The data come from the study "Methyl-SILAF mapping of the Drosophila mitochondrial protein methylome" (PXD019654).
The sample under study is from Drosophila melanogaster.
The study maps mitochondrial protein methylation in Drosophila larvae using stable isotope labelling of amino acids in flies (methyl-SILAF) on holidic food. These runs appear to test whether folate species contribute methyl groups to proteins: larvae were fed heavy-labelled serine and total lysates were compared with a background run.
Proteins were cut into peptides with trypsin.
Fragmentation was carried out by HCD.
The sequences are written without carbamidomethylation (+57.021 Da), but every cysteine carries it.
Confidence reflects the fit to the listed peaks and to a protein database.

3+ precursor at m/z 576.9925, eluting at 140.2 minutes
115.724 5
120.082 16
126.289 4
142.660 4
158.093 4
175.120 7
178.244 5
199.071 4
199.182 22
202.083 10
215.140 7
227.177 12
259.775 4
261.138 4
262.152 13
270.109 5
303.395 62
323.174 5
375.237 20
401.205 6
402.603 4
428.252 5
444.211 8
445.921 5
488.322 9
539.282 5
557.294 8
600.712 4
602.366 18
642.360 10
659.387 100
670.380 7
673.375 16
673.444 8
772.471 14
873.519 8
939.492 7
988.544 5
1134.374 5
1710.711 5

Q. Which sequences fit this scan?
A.
1. ILNSELADTLGNLLSR	firm

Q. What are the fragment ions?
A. 175.120 (y1+), 262.152 (y2+), 375.237 (y3+), 488.322 (y4+), 602.366 (y5+), 659.387 (y6+), 772.471 (y7+), 873.519 (y8+), 988.544 (y9+), 227.177 (b2+), 428.252 (b4+), 557.294 (b5+), 670.380 (b6+), 158.093 (y1-NH3+), 642.360 (y6-NH3+), 539.282 (b5-H2O+), 939.492 (b9-H2O+), 199.182 (a2+), 202.083 (internal NS), 215.140 (internal TL), 401.205 (internal SELA), 444.211 (internal LNSE)

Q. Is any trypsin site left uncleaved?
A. No site was missed.

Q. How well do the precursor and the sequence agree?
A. Expected m/z 576.9879; deviation +8.0 ppm.

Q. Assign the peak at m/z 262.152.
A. The m/z 262.152 peak is y2+, meaning the last 2 residues (SR), charge 1+.